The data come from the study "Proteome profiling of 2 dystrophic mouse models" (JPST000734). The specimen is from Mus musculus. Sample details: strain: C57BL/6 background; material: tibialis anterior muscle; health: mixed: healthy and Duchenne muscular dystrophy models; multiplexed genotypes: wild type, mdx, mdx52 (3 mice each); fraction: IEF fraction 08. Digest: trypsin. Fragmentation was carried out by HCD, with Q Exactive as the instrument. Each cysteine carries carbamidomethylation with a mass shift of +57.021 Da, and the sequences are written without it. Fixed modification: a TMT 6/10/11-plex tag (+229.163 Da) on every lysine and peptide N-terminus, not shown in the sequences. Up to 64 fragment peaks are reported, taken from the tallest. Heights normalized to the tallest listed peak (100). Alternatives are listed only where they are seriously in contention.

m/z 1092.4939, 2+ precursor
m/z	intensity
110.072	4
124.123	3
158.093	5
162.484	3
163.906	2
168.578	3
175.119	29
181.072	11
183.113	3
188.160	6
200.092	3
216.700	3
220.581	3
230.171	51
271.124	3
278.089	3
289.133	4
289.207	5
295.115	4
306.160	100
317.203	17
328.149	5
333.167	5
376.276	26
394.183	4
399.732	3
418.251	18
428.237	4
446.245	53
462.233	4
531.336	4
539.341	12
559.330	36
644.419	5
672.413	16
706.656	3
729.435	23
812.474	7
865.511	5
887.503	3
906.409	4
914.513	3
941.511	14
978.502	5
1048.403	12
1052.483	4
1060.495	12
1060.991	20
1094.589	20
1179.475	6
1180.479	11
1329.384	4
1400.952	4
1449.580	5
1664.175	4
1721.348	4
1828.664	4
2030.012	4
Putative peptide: SELLGM(ox)EPSGECEVDMR
Confidence in the match: secure, 99%
Calculated monoisotopic mass: 2182.9747 Da | Mass error: -0.7 ppm | Protein match: Vesicle transport protein USE1 (Use1, Q9CQ56) | Location: 134-150 | Protein's organism: Mus musculus | Measured neutral mass: 2182.973 Da
Interpreted peaks:
- y1, 175.119
- y2, 306.160
- y10, 1179.475
- b1, 317.203
- b2, 446.245
- b3, 559.330
- b4, 672.413
- b5, 729.435
- y1-NH3, 158.093
- y2-NH3, 289.133
- b2-H2O, 428.237
- b6-CH4SO, 812.474
- b7-CH4SO, 941.511
- a1, 289.207
- a2, 418.251
- a3, 531.336
- a4, 644.419
- prec-CH4SO^2+, 1060.495
- whole tag, 230.171
- prec-CH4SO^2+ isotope, 1060.991